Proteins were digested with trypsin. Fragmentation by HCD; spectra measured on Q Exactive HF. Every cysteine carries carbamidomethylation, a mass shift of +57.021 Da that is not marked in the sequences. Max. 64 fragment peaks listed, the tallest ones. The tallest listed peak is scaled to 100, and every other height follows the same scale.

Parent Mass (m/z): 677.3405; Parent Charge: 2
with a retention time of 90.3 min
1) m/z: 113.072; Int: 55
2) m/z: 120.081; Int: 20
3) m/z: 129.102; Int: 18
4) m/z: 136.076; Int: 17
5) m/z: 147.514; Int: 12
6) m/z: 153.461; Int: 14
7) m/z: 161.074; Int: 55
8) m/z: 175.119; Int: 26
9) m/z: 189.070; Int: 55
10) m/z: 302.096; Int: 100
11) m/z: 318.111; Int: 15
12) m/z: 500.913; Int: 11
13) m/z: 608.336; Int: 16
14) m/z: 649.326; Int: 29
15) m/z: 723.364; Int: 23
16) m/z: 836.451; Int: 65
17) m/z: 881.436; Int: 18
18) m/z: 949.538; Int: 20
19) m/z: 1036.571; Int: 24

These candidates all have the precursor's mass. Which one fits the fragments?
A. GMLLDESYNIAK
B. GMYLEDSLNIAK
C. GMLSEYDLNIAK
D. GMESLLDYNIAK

D

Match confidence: 99%
Identified fragments: y7 836.451, a2 161.074, b2 189.070, y9 1036.571, y6 723.364, y8 949.538, y1-H2O 129.102, Y immonium 136.076, y5 608.336, b3 318.111